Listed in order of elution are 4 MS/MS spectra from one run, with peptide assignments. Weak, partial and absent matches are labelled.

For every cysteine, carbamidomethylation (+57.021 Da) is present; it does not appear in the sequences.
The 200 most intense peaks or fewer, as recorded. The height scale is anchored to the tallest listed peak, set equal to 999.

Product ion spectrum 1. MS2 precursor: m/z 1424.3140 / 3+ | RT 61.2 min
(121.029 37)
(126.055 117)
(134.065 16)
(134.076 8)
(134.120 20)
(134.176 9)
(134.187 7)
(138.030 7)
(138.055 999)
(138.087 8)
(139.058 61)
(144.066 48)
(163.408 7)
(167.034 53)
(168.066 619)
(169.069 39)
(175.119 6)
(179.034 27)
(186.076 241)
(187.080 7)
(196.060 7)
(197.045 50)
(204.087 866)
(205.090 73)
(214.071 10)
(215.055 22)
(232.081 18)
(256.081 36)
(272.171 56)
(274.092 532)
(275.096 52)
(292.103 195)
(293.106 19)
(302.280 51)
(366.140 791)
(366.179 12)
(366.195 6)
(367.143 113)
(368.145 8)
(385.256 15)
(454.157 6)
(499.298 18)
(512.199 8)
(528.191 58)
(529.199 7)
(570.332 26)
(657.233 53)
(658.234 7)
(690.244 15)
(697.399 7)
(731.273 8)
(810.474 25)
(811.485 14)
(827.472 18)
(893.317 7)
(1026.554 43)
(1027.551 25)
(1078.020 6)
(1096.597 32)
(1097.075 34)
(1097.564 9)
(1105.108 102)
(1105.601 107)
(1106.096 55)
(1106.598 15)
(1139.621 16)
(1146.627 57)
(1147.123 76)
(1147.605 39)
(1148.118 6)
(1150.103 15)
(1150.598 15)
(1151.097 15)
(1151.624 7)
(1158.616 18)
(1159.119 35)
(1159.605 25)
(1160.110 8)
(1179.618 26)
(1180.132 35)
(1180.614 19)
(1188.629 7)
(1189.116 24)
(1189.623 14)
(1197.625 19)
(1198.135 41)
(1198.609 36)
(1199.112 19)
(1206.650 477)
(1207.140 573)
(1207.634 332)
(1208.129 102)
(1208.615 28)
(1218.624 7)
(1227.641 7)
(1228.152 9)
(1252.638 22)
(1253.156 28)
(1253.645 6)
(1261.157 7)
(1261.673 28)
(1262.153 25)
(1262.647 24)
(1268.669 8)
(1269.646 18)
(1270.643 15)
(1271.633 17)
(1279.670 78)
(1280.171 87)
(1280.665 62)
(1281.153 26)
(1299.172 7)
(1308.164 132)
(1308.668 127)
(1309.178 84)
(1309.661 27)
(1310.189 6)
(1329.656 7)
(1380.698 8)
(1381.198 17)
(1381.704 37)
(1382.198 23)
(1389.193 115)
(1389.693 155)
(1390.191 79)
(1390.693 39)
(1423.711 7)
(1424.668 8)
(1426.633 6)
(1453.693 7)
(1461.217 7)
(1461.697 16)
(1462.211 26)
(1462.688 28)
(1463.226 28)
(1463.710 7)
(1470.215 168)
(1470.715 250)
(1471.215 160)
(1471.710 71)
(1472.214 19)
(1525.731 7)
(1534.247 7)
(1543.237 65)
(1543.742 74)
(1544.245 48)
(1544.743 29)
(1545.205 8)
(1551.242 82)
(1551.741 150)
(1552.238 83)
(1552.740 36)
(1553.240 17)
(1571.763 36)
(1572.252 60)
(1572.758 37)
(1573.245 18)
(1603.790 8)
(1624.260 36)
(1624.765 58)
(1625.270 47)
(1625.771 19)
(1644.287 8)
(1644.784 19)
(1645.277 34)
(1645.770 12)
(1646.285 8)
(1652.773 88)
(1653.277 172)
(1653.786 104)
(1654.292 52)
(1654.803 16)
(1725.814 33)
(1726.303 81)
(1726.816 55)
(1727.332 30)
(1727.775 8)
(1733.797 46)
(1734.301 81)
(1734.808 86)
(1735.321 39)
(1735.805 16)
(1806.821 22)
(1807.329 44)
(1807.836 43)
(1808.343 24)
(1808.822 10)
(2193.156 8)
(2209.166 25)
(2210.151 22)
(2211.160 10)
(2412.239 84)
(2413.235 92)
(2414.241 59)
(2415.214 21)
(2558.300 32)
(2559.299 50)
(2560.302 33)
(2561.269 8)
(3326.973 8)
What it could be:
1. LGLGNNKITDIEN(+2059.73)GSLANIPR via the M+2 peak (prob. 90%)
Formula: C173H290N34O89 | Protein: Asporin (ASPN, Q9BXN1) | Order not fixed by the main ion series: L1-I8, T9-D10, E12-N13, G14-L16, P20-R21
Explained peaks: 138.055 oxonium HexNAc fragment, 139.058 oxonium HexNAc fragment iso1, 144.066 oxonium HexNAc fragment, 168.066 oxonium HexNAc-2H2O, 169.069 oxonium HexNAc-2H2O iso1, 186.076 oxonium HexNAc-H2O, 187.080 oxonium HexNAc-H2O iso1, 204.087 oxonium HexNAc, 205.090 oxonium HexNAc iso1, 272.171 y2, 274.092 oxonium NeuAc-H2O, 275.096 oxonium NeuAc-H2O iso1, 292.103 oxonium NeuAc, 293.106 oxonium NeuAc iso1, 366.140 oxonium HexHexNAc, 367.143 oxonium HexHexNAc iso1, 368.145 oxonium HexHexNAc iso2, 385.256 y3, 499.298 y4, 528.191 oxonium Hex2HexNAc, 529.199 oxonium Hex2HexNAc iso1, 570.332 y5, 657.233 oxonium HexHexNAcNeuAc, 658.234 oxonium HexHexNAcNeuAc iso1, 810.474 b8, 811.485 b8 iso1, 827.472 y8, 1026.554 b10, 1027.551 b10 iso1, 1105.108 Y0^2, 1105.601 Y0^2 iso1, 1106.096 Y0^2 iso2, 1106.598 Y0^2 iso3, 1139.621 b11, 1206.650 Y1^2, 1279.670 Y1+Fuc^2, 1280.171 Y1+Fuc^2 iso1, 1280.665 Y1+Fuc^2 iso2, 1308.164 Y2^2, 1308.668 Y2^2 iso1, 1309.178 Y2^2 iso2, 1381.198 Y2+Fuc^2, 1381.704 y13-H2O, 1389.193 Y3^2, 1389.693 Y3^2 iso1, 1390.191 Y3^2 iso2, 1390.693 Y3^2 iso3, 1470.215 Y4^2, 1470.715 Y4^2 iso1, 1471.215 Y4^2 iso2, 1471.710 Y4^2 iso3, 1551.242 Y5^2, 1551.741 Y5^2 iso1, 1552.238 Y5^2 iso2, 1552.740 Y5^2 iso3, 2209.166 Y0, 2412.239 Y1, 2413.235 Y1 iso1, 2414.241 Y1 iso2, 2558.300 Y1+Fuc, 2559.299 Y1+Fuc iso1, 2560.302 Y1+Fuc iso2

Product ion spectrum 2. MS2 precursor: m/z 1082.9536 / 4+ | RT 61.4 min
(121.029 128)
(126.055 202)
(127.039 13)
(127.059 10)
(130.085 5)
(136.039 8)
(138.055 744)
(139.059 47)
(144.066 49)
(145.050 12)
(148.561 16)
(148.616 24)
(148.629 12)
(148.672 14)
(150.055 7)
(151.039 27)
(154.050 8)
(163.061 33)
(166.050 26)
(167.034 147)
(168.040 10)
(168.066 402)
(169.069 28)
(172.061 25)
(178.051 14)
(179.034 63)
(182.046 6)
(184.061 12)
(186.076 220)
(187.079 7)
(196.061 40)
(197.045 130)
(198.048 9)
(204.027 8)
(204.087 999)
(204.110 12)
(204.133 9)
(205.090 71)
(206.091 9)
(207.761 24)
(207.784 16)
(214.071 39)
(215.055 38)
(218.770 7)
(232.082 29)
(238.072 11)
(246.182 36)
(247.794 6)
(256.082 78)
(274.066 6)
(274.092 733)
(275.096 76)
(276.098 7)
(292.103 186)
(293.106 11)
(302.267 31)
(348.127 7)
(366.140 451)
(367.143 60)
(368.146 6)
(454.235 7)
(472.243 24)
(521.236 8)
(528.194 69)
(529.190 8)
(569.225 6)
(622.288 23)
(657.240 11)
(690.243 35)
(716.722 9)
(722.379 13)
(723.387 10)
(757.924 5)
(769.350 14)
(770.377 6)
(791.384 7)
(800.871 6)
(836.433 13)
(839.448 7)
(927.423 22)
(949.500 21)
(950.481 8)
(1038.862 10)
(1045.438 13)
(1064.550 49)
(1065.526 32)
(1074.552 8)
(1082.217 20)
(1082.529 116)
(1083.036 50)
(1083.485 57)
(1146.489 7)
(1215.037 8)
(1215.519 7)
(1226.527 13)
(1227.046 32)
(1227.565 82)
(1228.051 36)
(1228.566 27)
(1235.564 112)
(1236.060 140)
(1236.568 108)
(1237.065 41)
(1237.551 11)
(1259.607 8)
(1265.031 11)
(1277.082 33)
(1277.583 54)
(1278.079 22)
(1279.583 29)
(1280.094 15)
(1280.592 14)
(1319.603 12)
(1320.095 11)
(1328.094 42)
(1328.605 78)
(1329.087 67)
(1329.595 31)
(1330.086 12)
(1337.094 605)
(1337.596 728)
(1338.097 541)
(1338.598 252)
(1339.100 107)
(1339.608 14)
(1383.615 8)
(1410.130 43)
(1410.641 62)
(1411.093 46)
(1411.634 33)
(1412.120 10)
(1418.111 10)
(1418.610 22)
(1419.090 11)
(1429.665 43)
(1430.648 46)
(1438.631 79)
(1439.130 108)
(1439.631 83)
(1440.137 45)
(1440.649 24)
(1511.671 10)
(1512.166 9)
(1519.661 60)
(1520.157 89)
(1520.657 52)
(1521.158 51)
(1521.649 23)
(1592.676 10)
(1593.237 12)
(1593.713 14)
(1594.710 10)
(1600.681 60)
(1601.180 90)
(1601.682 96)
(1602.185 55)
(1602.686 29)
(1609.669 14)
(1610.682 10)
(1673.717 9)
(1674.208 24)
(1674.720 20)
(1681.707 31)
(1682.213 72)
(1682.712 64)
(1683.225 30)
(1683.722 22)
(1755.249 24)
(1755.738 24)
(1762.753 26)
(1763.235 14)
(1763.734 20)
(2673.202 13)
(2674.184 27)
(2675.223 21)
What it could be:
1. DGSIVIHNLDYSDN(+1856.66)GTFTCDVK via the M+2 peak (prob. 90%)
Formula: C176H276N32O91S | Protein: Myelin protein P0 (MPZ, P25189) | Order not fixed by the main ion series: D1-V5, I6-H7, Y11-D13, G15-T16, T18-D20, V21-K22
Explained peaks: 138.055 oxonium HexNAc fragment, 139.059 oxonium HexNAc fragment iso1, 144.066 oxonium HexNAc fragment, 168.066 oxonium HexNAc-2H2O, 169.069 oxonium HexNAc-2H2O iso1, 186.076 oxonium HexNAc-H2O, 187.079 oxonium HexNAc-H2O iso1, 204.087 oxonium HexNAc, 205.090 oxonium HexNAc iso1, 206.091 oxonium HexNAc iso2, 246.182 y2, 274.092 oxonium NeuAc-H2O, 275.096 oxonium NeuAc-H2O iso1, 276.098 oxonium NeuAc-H2O iso2, 292.103 oxonium NeuAc, 293.106 oxonium NeuAc iso1, 366.140 oxonium HexHexNAc, 367.143 oxonium HexHexNAc iso1, 368.146 oxonium HexHexNAc iso2, 472.243 b5, 528.194 oxonium Hex2HexNAc, 622.288 y5, 657.240 oxonium HexHexNAcNeuAc, 722.379 b7, 723.387 b7 iso1, 769.350 y6, 836.433 b8, 927.423 y8, 949.500 b9, 1064.550 b10, 1235.564 Y0^2, 1236.060 Y0^2 iso1, 1236.568 Y0^2 iso2, 1237.065 Y0^2 iso3, 1337.094 Y1^2, 1337.596 Y1^2 iso1, 1338.097 Y1^2 iso2, 1338.598 Y1^2 iso3, 1410.130 Y1+Fuc^2, 1410.641 Y1+Fuc^2 iso1, 1429.665 b13, 1438.631 Y2^2, 1439.130 Y2^2 iso1, 1439.631 Y2^2 iso2, 1440.137 Y2^2 iso3, 1511.671 Y2+Fuc^2, 1512.166 Y2+Fuc^2 iso1, 1519.661 Y3^2, 1520.157 Y3^2 iso1, 1520.657 Y3^2 iso2, 1521.158 Y3^2 iso3, 1600.681 Y4^2, 1601.180 Y4^2 iso1, 1601.682 Y4^2 iso2, 1602.185 Y4^2 iso3, 1681.707 Y5^2, 1682.213 Y5^2 iso1, 1682.712 Y5^2 iso2, 1683.225 Y5^2 iso3, 2673.202 Y1, 2674.184 Y1 iso1

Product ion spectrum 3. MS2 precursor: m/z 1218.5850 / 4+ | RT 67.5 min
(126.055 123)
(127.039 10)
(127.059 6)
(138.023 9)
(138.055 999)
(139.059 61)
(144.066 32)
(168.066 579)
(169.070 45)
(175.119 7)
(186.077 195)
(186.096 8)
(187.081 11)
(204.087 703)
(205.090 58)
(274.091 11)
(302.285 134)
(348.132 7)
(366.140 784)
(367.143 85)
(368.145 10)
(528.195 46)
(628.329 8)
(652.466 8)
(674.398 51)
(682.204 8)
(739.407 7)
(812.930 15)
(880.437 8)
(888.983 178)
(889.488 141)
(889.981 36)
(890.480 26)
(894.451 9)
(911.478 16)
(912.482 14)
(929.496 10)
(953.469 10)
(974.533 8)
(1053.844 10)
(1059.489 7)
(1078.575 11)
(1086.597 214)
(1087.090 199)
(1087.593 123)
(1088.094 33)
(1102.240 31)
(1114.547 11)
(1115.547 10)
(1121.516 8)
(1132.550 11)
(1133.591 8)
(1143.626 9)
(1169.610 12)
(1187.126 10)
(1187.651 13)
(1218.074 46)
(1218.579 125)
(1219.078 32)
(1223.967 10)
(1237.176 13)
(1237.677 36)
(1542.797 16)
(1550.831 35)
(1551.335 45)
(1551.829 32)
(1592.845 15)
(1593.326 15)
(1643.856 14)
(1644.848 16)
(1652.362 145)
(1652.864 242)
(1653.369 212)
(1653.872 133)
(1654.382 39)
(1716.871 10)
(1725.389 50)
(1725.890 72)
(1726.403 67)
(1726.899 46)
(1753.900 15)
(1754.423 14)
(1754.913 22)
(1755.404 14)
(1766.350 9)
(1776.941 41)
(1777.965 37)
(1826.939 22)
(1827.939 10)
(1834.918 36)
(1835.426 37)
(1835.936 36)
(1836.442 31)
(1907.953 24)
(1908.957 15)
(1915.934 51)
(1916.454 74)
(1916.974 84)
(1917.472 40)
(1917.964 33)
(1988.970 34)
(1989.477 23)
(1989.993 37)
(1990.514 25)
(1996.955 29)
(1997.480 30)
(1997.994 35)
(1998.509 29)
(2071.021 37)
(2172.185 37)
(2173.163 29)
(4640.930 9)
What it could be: unassigned

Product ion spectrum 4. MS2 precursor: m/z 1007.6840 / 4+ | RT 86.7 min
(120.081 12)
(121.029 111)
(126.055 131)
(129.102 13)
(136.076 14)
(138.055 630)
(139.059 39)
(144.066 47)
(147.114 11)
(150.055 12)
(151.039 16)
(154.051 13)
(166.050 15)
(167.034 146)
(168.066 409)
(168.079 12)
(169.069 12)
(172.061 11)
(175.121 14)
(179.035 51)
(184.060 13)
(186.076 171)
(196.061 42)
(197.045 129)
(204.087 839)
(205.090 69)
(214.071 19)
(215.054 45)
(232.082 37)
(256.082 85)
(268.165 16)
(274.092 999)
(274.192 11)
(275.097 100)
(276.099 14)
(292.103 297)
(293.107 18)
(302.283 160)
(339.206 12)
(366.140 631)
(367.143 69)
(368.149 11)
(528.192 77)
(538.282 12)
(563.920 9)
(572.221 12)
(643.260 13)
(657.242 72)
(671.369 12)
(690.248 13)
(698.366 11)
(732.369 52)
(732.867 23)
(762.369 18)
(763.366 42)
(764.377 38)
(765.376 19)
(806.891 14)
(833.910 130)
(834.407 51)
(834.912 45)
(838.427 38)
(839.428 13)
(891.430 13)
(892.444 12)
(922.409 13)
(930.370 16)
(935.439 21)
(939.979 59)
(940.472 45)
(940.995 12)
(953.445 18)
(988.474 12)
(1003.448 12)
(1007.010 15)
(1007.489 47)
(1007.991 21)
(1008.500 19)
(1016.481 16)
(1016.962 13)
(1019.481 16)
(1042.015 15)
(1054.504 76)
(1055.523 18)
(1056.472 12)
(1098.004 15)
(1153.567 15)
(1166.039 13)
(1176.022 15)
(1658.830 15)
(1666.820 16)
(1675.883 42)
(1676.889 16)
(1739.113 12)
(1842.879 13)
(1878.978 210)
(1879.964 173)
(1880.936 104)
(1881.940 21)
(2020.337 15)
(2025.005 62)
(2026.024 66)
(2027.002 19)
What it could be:
1. VLPVN(+2350.83)VTDYCQLVR via the M+1 peak (prob. 90%)
Formula: C164H268N26O87S | Protein: Fibrillin-1 (FBN1, P35555) | Order not fixed by the main ion series: V1-L2, P3-N5, Y9-L12
Explained peaks: 136.076 imm(Y), 138.055 oxonium HexNAc fragment, 139.059 oxonium HexNAc fragment iso1, 144.066 oxonium HexNAc fragment, 168.066 oxonium HexNAc-2H2O, 169.069 oxonium HexNAc-2H2O iso1, 175.121 y1, 186.076 oxonium HexNAc-H2O, 204.087 oxonium HexNAc, 205.090 oxonium HexNAc iso1, 274.092 oxonium NeuAc-H2O, 274.192 y2, 275.097 oxonium NeuAc-H2O iso1, 276.099 oxonium NeuAc-H2O iso2, 292.103 oxonium NeuAc, 293.107 oxonium NeuAc iso1, 366.140 oxonium HexHexNAc, 367.143 oxonium HexHexNAc iso1, 368.149 oxonium HexHexNAc iso2, 528.192 oxonium Hex2HexNAc, 657.242 oxonium HexHexNAcNeuAc, 732.369 y12^2, 732.867 y12^2 iso1, 838.427 y6, 839.428 y6 iso1, 935.439 y7-H2O, 939.979 Y1^2, 953.445 y7, 1054.504 y8, 1153.567 y9, 1675.883 Y0, 1676.889 Y0 iso1, 1878.978 Y1, 2025.005 Y1+Fuc, 2026.024 Y1+Fuc iso1

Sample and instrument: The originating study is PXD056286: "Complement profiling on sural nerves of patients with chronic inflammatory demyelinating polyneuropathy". Species of origin: Homo sapiens. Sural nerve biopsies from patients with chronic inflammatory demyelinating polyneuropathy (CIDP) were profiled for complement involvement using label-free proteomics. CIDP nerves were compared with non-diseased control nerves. Sample conditions: material: sural nerve. Protease for the digest: trypsin. Spectra were acquired by HCD fragmentation; the instrument was Q Exactive HF.